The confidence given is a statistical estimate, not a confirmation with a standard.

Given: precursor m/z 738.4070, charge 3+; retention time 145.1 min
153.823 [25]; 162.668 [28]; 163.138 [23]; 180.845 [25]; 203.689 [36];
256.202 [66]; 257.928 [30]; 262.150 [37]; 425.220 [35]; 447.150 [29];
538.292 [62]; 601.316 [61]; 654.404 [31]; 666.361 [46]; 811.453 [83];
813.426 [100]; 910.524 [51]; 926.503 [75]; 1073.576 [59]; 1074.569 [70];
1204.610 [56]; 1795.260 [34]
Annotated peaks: 262.150 = y2, 425.220 = y3, 538.292 = y4, 666.361 = y5, 813.426 = y6, 926.503 = y7, 1073.576 = y8, 1204.610 = y9, 601.316 = b5, 811.453 = b7, 910.524 = b8, 256.202 = a2
Suggested sequence: (cam)-IITESPLVVMFLFQLYSR (65%); alternatively IITE(cam)SPLVVMFLFQLYSR (5%); alternatively something unlisted (30%)
The doubt is over which residue is modified.
Precursor neutral mass: 2212.199 Da

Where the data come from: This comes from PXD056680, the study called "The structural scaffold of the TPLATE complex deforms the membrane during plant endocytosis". The sample derives from Arabidopsis thaliana. The digesting enzyme was trypsin.